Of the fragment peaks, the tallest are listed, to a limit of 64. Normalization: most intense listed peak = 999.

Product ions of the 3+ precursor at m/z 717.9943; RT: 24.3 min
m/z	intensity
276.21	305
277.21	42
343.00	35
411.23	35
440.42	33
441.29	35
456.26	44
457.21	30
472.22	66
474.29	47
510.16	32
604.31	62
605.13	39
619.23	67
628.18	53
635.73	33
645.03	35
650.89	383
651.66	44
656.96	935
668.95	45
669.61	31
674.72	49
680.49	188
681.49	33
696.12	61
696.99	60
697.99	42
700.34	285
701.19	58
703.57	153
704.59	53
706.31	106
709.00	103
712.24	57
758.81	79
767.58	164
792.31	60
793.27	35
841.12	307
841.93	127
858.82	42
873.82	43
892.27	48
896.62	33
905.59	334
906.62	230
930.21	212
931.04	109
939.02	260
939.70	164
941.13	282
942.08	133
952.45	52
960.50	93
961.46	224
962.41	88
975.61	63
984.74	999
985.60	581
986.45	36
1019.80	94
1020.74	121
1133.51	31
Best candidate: LASAEM[+15.9949]QGSELQVTM[+31.9898]HDTR 85%
Elemental formula: C85H142N26O35S2 | Monoisotopic mass: 2150.9572 Da | Precursor error: +1.8 ppm | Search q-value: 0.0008 | Measured neutral mass: 2150.961 Da
Peak labels:
276.21: y2
1019.80: y8
703.57: y12++
767.58: y13++
841.12: y14++
905.59: y15++
941.13: y16++
984.74: y17++
656.96: y17+++
1020.74: b10
939.02: b17++
930.21: b17-H2O++

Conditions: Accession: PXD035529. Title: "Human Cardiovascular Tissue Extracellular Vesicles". Sample details: organism: Homo sapiens; material: carotid artery tissue extracellular vesicles. Enzyme used for proteolysis: trypsin. Which instrument and fragmentation? Orbitrap Fusion Lumos and CID. Fragments were measured at unit resolution, so match them within 0.5 m/z.